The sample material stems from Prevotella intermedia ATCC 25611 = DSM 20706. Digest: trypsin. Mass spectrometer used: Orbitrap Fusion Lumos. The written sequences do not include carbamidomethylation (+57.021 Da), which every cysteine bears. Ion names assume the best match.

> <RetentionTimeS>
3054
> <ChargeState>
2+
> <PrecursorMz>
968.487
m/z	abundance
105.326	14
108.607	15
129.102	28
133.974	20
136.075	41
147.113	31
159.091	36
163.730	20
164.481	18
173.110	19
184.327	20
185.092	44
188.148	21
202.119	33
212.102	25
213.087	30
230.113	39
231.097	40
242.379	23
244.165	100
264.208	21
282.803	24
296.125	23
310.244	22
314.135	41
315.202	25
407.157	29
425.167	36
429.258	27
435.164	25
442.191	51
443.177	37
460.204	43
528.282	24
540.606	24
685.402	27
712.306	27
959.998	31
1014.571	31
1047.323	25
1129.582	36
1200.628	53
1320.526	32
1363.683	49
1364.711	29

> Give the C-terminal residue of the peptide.
Lysine, K.

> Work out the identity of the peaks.
y1 +K 147.113 | y2 +P 244.165 | y3 +A 315.202 | y6 +WLA 685.402 | y9 +SLE 1014.571 | y10 +D 1129.582 | y11 +A 1200.628 | y12 +Y 1363.683 | b2 +QT 230.113 | b4 +TE 460.204 | y1-H2O 129.102 | b2-H2O 212.102 | b2-NH3 213.087 | b3-NH3 314.135 | b4-H2O 442.191 | b4-NH3 443.177 | a2 202.119 | int(TE) 231.097 | immonium Y 136.075 | immonium W 159.091

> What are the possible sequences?
* QTTEIYADSLEWLAAPK: 0.99

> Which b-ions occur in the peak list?
b2 and b4.

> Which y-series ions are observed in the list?
y1, y2, y3, y6, y9, y10, y11 and y12.

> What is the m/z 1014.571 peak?
m/z 1014.571 is identified as y9, representing the last 9 residues (SLEWLAAPK), charge 1+.